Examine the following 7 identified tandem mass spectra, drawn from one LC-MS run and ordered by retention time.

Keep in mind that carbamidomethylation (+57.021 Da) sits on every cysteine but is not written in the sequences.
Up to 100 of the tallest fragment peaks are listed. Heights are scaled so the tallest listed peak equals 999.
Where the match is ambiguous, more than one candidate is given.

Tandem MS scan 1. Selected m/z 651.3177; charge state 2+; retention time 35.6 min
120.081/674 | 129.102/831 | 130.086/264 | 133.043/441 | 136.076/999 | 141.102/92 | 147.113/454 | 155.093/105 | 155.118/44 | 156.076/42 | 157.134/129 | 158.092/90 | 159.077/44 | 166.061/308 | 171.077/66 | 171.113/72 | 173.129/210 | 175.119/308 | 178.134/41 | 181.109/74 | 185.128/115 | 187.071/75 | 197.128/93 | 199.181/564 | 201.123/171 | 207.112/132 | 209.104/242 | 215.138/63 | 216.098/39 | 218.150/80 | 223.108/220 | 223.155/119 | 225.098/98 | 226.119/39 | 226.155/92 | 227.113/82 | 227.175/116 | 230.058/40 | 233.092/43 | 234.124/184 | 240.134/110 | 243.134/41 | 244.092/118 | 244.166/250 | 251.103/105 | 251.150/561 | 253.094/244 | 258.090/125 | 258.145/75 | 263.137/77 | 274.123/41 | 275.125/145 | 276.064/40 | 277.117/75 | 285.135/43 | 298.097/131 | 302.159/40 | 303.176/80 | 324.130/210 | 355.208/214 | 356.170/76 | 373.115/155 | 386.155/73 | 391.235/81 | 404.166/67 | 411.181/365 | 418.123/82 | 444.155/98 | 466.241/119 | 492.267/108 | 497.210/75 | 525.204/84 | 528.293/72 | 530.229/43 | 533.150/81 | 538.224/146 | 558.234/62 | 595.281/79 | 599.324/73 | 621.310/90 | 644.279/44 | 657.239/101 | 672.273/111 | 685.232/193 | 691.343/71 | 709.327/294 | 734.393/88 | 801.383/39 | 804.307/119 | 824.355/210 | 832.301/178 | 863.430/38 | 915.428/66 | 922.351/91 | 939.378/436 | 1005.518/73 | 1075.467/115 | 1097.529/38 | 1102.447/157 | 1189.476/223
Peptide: IICNSDAHFPK - 0.99
Modified residues: only the fixed ones; Formula: C57H88N16O17S; Intensity explained: 27%; Bonds covered: 8 of 10; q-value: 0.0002
Explained peaks: 120.081 -> Imm-F, 129.102 -> y1-H2O, 130.086 -> y1-NH3, 133.043 -> Imm-C(cam), 147.113 -> y1, 199.181 -> a2, 226.155 -> y2-H2O, 227.175 -> b2, 244.166 -> y2, 391.235 -> y3, 528.293 -> y4, 599.324 -> y5, 801.383 -> y7, 915.428 -> y8, 1075.467 -> y9
Further peaks fit a co-eluting peptide: IHCPCDASFEIEHHAK [z=3] - 218.150 -> y2, 251.150 -> b2, 355.208 -> y3, 411.181 -> b3, 492.267 -> y4, 621.310 -> y5, 734.393 -> y6

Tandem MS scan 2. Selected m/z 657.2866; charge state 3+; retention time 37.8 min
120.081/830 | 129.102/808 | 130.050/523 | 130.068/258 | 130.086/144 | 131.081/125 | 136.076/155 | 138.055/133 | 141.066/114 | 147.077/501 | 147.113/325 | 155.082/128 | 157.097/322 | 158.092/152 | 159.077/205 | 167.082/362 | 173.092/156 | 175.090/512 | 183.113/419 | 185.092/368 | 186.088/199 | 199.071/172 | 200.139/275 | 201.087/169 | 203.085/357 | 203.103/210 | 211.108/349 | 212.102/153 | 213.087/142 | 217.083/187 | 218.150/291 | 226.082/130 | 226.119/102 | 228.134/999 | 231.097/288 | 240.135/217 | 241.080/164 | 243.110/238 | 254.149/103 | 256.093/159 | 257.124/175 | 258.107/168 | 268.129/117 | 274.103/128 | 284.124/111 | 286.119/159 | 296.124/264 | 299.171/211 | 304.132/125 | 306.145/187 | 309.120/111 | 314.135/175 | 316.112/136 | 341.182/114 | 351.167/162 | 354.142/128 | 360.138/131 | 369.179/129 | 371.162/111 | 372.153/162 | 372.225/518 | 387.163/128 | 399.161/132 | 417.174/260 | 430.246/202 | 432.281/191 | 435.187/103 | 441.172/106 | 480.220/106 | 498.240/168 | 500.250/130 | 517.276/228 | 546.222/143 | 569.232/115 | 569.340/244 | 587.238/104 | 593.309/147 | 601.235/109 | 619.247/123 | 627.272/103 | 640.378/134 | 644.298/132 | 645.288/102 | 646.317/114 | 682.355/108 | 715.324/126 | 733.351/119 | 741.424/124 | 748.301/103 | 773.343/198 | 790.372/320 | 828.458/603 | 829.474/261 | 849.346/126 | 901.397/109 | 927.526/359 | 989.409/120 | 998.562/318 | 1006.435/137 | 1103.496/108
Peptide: MATEEGFTPSEGSEKNQQ - 0.99
Modified residues: none; Formula: C80H124N22O34S; Intensity explained: 32%; Bonds covered: 10 of 17; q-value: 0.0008
Explained peaks: 120.081 -> Imm-F, 130.050 -> y1-NH3, 147.077 -> y1, 175.090 -> a2, 203.085 -> b2, 256.093 -> internal SEG-H2O, 257.124 -> y2-H2O, 258.107 -> y2-NH3, 274.103 -> internal SEG, 286.119 -> b3-H2O, 296.124 -> internal PSE-H2O, 304.132 -> b3, 306.145 -> internal GFT, 314.135 -> internal PSE, 316.112 -> internal EEG, 360.138 -> internal TEE, 372.153 -> y3-NH3, 435.187 -> internal EGFT, 500.250 -> y4-NH3, 517.276 -> y4, 601.235 -> b6-H2O, 619.247 -> b6, 646.317 -> y5, 733.351 -> y6, 748.301 -> b7-H2O, 773.343 -> y7-NH3, 790.372 -> y7, 849.346 -> b8-H2O, 901.397 -> y8-H2O, 989.409 -> y9-NH3, 1006.435 -> y9, 1103.496 -> y10

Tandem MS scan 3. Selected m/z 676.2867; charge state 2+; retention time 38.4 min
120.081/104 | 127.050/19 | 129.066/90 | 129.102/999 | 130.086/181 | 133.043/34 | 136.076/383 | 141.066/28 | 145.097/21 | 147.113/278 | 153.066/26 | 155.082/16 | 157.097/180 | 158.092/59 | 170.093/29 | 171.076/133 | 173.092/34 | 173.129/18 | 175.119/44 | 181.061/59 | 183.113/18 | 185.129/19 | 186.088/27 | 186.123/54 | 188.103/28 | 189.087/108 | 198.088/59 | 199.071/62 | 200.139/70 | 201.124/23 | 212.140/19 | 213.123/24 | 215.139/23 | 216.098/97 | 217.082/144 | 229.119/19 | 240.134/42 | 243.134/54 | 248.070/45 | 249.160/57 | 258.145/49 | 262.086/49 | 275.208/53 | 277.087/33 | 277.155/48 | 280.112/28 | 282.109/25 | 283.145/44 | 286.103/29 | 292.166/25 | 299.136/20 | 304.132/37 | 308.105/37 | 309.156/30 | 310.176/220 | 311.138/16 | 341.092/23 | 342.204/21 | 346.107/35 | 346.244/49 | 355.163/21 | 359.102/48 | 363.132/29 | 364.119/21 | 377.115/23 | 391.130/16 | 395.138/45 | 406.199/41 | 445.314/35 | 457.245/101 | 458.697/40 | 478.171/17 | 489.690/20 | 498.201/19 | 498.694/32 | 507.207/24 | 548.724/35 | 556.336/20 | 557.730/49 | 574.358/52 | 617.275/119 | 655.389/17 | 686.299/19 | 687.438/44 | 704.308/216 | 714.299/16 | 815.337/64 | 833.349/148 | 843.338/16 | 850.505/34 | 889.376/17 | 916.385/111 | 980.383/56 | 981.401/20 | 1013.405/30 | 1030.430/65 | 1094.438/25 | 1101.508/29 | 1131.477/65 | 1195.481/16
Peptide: GVTNM[Oxidation]ESCFYK - 0.99
Modified residues: oxidation on M5; Formula: C57H86N14O20S2; Intensity explained: 71%; Bonds covered: 9 of 10; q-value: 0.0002
Explained peaks: 120.081 -> Imm-F, 129.102 -> a2, 130.086 -> y1-NH3, 133.043 -> Imm-C(cam), 136.076 -> Imm-Y, 147.113 -> y1, 157.097 -> b2, 173.129 -> internal VT-CO, 183.113 -> internal VT-H2O, 188.103 -> internal TN-CO, 189.087 -> internal ES-CO, 198.088 -> internal TN-H2O, 199.071 -> internal ES-H2O, 201.124 -> internal VT, 216.098 -> internal TN, 217.082 -> internal ES, 240.134 -> b3-H2O, 248.070 -> internal SC, 258.145 -> b3, 262.086 -> internal NM[Oxidation], 277.087 -> internal M[Oxidation]E, 280.112 -> internal CF-CO, 283.145 -> internal FY-CO, 292.166 -> y2-H2O, 308.105 -> internal CF, 310.176 -> y2, 311.138 -> internal FY, 346.107 -> internal M[Oxidation]ES-H2O, 355.163 -> b4-NH3, 359.102 -> internal ESC-H2O, 363.132 -> internal TNM[Oxidation], 364.119 -> internal M[Oxidation]ES, 377.115 -> internal ESC, 391.130 -> internal NM[Oxidation]E, 395.138 -> internal SCF, 457.245 -> y3, 617.275 -> y4, 686.299 -> y5-H2O, 704.308 -> y5, 815.337 -> y6-H2O, 833.349 -> y6, 916.385 -> y7-CH4SO, 980.383 -> y7, 1030.430 -> y8-CH4SO, 1094.438 -> y8, 1131.477 -> y9-CH4SO, 1195.481 -> y9

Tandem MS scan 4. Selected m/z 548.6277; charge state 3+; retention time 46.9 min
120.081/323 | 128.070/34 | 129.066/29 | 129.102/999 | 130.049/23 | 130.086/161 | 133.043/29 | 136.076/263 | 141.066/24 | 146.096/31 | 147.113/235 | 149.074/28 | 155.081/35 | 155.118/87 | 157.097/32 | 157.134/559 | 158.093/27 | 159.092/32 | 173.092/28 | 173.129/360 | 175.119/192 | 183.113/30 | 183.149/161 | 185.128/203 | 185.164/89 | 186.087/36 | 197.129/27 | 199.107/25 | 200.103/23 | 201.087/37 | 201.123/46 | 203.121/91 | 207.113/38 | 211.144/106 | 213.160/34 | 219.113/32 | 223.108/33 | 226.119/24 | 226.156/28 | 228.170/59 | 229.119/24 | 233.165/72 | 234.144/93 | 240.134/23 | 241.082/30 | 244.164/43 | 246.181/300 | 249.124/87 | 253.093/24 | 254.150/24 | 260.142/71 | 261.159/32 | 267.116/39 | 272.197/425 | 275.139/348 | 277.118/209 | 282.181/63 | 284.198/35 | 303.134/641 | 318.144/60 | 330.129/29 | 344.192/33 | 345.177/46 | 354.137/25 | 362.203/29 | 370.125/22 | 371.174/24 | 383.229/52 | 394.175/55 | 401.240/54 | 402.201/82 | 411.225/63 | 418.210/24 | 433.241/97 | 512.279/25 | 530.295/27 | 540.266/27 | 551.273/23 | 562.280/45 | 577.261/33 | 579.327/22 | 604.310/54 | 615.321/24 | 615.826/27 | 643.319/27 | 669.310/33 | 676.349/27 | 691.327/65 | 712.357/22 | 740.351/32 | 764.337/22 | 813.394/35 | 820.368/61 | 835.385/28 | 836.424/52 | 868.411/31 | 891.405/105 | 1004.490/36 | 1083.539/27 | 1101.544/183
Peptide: ALVMKPLAEEEAQSK - 0.99
Modified residues: none; Formula: C71H122N18O24S; Intensity explained: 37%; Bonds covered: 13 of 14; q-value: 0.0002
Explained peaks: 129.102 -> y1-H2O, 130.086 -> y1-NH3, 147.113 -> y1, 157.134 -> a2, 173.092 -> y3-NH3^2, 185.128 -> b2, 234.144 -> y2, 282.181 -> internal PLA, 284.198 -> b3, 330.129 -> internal AEE, 344.192 -> y3-H2O, 345.177 -> y3-NH3, 362.203 -> y3, 411.225 -> internal PLAE, 433.241 -> y4, 540.266 -> internal PLAEE, 551.273 -> y10^2, 562.280 -> y5, 615.321 -> y11^2, 615.826 -> y11^2 iso1, 669.310 -> internal PLAEEE, 691.327 -> y6, 820.368 -> y7, 891.405 -> y8, 1004.490 -> y9, 1083.539 -> y10-H2O, 1101.544 -> y10

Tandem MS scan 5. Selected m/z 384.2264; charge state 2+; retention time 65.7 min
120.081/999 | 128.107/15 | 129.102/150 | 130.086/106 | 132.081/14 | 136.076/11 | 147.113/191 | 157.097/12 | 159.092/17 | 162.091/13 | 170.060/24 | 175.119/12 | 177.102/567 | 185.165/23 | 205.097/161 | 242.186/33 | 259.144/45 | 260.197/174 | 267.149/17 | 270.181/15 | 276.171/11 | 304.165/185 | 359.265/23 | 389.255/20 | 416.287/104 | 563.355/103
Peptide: GFFGVIK - 0.99
Modified residues: none; Formula: C39H58N8O8; Intensity explained: 93%; Bonds covered: 5 of 6; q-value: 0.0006
Explained peaks: 120.081 -> Imm-F, 129.102 -> y1-H2O, 130.086 -> y1-NH3, 147.113 -> y1, 157.097 -> internal GV, 177.102 -> a2, 205.097 -> b2, 242.186 -> y2-H2O, 260.197 -> y2, 270.181 -> internal GVI, 304.165 -> internal FGV, 359.265 -> y3, 416.287 -> y4, 563.355 -> y5

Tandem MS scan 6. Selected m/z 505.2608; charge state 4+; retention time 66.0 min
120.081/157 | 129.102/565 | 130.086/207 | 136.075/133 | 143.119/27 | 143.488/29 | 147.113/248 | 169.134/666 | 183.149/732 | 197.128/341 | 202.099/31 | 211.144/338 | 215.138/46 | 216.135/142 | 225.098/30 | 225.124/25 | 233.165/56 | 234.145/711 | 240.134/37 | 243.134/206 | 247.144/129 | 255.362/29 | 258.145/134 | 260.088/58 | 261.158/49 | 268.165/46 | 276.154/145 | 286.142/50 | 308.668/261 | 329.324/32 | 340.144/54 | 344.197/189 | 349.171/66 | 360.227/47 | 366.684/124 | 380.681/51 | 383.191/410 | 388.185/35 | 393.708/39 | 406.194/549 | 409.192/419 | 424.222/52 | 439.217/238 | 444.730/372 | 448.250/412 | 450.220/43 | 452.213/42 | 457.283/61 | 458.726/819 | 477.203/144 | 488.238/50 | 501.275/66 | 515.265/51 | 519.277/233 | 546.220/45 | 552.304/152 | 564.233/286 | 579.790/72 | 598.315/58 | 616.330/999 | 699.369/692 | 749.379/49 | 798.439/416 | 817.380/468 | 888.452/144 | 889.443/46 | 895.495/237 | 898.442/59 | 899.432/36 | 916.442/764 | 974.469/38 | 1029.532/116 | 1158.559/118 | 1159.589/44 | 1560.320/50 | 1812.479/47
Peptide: MAHHSPVGVIELMPIGDSK - 0.99
Modified residues: none; Formula: C88H144N24O26S2; Intensity explained: 62%; Bonds covered: 14 of 18; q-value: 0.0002
Explained peaks: 129.102 -> y1-H2O, 130.086 -> y1-NH3, 147.113 -> y1, 169.134 -> internal PV-CO, 197.128 -> internal PV, 215.138 -> internal IE-CO, 216.135 -> y2-H2O, 225.098 -> internal HS, 225.124 -> internal IE-H2O, 234.145 -> y2, 243.134 -> internal IE, 260.088 -> internal GDS, 268.165 -> internal PIG, 286.142 -> internal IGD, 308.668 -> y6^2, 340.144 -> b3, 349.171 -> y3, 380.681 -> b7^2, 383.191 -> internal PIGD, 388.185 -> y4-H2O, 406.194 -> y4, 409.192 -> b8^2, 458.726 -> b9^2, 477.203 -> b4, 515.265 -> b10^2, 519.277 -> y5, 546.220 -> b5-H2O, 564.233 -> b5, 579.790 -> b11^2, 598.315 -> y6-H2O, 616.330 -> y6, 817.380 -> b8, 888.452 -> a9, 898.442 -> b9-H2O, 916.442 -> b9, 1029.532 -> b10
Further peaks fit a co-eluting peptide: IPVFLYEK [z=2] - 211.144 -> b2, 276.154 -> y2, 439.217 -> y3, 457.283 -> b4, 552.304 -> y4, 699.369 -> y5, 798.439 -> y6, 895.495 -> y7

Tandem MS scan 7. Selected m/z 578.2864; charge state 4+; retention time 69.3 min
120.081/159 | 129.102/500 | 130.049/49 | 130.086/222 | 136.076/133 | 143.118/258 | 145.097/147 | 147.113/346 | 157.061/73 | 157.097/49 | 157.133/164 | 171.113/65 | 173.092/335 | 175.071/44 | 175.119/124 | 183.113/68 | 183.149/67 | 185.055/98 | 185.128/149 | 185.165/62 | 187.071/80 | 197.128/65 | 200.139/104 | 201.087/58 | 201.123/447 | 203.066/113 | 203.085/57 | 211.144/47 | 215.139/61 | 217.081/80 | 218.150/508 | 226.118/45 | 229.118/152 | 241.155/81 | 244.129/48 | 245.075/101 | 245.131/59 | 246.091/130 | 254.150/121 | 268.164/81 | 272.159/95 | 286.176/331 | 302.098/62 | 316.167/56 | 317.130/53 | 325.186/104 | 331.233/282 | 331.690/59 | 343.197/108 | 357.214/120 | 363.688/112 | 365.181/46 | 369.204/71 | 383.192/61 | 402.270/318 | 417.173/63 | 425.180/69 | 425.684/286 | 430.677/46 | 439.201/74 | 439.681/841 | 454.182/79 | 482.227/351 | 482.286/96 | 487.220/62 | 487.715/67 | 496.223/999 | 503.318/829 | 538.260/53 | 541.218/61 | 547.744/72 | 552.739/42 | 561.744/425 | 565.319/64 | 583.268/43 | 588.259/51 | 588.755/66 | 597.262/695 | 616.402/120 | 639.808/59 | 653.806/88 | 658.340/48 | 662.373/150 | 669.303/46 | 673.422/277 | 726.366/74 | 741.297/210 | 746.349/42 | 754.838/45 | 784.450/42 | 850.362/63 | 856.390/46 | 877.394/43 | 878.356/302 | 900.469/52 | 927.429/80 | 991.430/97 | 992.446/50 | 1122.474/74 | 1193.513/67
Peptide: MNAHSAEHLMAISDEGITALAK - 0.99
Modified residues: none; Formula: C97H160N28O33S2; Intensity explained: 76%; Bonds covered: 18 of 21; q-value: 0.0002
Explained peaks: 129.102 -> y1-H2O, 130.086 -> y1-NH3, 143.118 -> internal GI-CO, 145.097 -> internal TA-CO, 147.113 -> y1, 157.133 -> internal AI-CO, 171.113 -> internal GI, 173.092 -> internal TA, 175.071 -> internal SD-CO, 185.055 -> internal SD-H2O, 185.128 -> internal AI, 187.071 -> internal EG, 197.128 -> internal IT-H2O, 200.139 -> y2-H2O, 201.087 -> internal AE, 201.123 -> y2-NH3, 203.066 -> internal SD, 203.085 -> internal MA, 215.139 -> internal IT, 217.081 -> internal DE-CO, 218.150 -> y2, 245.075 -> internal DE, 245.131 -> internal LM, 246.091 -> b2, 254.150 -> internal AIS-H2O, 268.164 -> internal ITA-H2O, 272.159 -> internal AIS, 286.176 -> internal ITA, 302.098 -> internal DEG, 316.167 -> internal LMA, 317.130 -> b3, 331.233 -> y3, 343.197 -> internal GITA, 357.214 -> internal TALA, 402.270 -> y4, 425.180 -> internal HSAE, 430.677 -> b8-H2O^2, 439.681 -> b8^2, 454.182 -> b4, 487.220 -> b9-H2O^2, 487.715 -> b9-NH3^2, 496.223 -> b9^2, 503.318 -> y5, 541.218 -> b5, 552.739 -> b10-H2O^2, 561.744 -> b10^2, 588.259 -> b11-H2O^2, 597.262 -> b11^2, 616.402 -> y6, 653.806 -> b12^2, 673.422 -> y7, 741.297 -> b7, 754.838 -> b14^2, 784.450 -> y8-H2O, 850.362 -> a8, 878.356 -> b8, 900.469 -> y9-NH3, 1122.474 -> b10, 1193.513 -> b11

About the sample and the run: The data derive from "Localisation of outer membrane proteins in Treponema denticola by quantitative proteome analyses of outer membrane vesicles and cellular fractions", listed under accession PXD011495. The sample comes from Treponema denticola ATCC 35405. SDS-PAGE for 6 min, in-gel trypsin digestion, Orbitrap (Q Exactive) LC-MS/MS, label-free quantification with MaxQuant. The sample: strain: ATCC 35405. The proteins were cleaved with trypsin. Note that the instrument was Q Exactive.